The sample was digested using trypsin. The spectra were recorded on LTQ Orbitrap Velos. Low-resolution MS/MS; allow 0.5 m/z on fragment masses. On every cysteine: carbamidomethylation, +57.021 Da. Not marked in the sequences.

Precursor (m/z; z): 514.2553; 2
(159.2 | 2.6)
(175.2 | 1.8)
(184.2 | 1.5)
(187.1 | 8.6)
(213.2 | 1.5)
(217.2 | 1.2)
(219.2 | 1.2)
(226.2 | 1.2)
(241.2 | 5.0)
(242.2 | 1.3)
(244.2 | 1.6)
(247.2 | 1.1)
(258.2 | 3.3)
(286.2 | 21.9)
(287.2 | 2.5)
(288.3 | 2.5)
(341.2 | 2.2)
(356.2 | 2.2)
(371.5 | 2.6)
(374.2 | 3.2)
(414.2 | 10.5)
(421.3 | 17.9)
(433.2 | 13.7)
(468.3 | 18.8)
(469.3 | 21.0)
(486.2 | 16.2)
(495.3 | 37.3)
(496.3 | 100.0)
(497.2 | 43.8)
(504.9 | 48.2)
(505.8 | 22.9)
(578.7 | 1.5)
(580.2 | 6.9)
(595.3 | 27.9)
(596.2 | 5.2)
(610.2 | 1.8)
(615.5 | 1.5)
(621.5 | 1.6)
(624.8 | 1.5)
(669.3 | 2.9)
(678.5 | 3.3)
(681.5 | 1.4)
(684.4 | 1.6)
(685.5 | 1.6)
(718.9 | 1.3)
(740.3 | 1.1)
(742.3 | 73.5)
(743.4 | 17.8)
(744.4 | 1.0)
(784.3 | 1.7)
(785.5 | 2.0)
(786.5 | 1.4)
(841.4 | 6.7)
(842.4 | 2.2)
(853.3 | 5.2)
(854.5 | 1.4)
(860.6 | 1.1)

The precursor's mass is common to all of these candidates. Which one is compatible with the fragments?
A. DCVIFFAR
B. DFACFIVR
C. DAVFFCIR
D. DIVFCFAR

Selected: C, DAVFFCIR. Count of matched b and y ions: 2 for A, 2 for B, 13 for C and 2 for D.

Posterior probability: 0.99
Peak annotations: a2 = 159.2; b2 = 187.1; a3 = 258.2; b3 = 286.2; y2 = 288.3; y6^2 = 421.3; b4 = 433.2; precursor-H2O^2 = 504.9; b5 = 580.2; y4 = 595.3; y4+i = 596.2; y5 = 742.3; y5+i = 743.4; y6 = 841.4; y6+i = 842.4; b7 = 853.3